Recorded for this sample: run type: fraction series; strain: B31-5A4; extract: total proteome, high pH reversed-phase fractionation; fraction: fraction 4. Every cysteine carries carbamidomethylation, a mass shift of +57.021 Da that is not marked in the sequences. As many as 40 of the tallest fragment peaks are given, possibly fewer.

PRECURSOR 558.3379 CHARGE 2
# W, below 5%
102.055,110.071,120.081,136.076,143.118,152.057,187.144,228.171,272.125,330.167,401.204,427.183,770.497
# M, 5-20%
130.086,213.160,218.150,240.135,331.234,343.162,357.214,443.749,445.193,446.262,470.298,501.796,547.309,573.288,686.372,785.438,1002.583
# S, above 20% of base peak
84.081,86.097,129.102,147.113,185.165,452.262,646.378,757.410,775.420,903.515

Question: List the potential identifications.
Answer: VITDLKN(+0.98)IAK
Confidence: 95%
Other contenders: none

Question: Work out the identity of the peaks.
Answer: {"y1 +K": 147.11, "y2 +A": 218.15, "y3 +I": 331.23, "y4 +N(+0.98)": 446.26, "y8": 903.52, "y8^2": 452.26, "b2 +VI": 213.16, "b7": 785.44, "y1-H2O": 129.10, "y1-NH3": 130.09, "y8-NH3^2": 443.75, "a2": 185.17, "internal-ITD": 330.17, "internal-DLK": 357.21, "internal-LKN(+0.98)I": 470.30, "imm. K-NH3": 84.08, "imm. L/I": 86.10}

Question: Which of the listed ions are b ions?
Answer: b2 and b7.

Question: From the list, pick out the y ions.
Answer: y1, y2, y3, y4 and y8.